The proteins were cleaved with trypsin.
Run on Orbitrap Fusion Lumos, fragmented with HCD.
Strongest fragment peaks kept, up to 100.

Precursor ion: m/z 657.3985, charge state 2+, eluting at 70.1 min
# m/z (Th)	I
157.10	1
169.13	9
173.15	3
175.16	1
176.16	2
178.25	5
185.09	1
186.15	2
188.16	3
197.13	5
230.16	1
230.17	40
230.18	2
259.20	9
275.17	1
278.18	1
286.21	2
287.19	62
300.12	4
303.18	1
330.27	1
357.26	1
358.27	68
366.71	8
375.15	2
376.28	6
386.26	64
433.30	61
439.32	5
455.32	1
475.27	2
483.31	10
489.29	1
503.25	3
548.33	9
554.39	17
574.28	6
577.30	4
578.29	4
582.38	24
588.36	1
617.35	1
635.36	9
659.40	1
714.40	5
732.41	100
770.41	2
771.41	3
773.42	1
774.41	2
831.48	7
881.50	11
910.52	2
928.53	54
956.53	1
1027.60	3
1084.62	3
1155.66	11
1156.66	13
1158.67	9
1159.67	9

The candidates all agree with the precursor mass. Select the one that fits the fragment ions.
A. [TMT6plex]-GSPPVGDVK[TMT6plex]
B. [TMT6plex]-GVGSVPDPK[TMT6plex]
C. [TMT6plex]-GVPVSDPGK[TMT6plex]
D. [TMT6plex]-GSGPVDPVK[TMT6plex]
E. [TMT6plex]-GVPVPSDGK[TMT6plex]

E fits best. How many b and y ions does each candidate match? 3 for A, 6 for B, 12 for C, 3 for D and 14 for E.

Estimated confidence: very strong, 99%
Peaks accounted for: [(157.10, "internal-PS-CO"), (169.13, "internal-VP-CO"), (185.09, "internal-PS"), (197.13, "internal-VP"), (230.17, "tag ion"), (259.20, "a1"), (287.19, "b1"), (300.12, "internal-PSD"), (358.27, "a2"), (366.71, "y5++"), (376.28, "y1"), (386.26, "b2"), (433.30, "y2"), (455.32, "a3"), (483.31, "b3"), (548.33, "y3"), (554.39, "a4"), (582.38, "b4"), (617.35, "y4-H2O"), (635.36, "y4"), (714.40, "y5-H2O"), (732.41, "y5"), (831.48, "y6"), (881.50, "b7"), (910.52, "y7-H2O"), (928.53, "y7"), (1027.60, "y8")]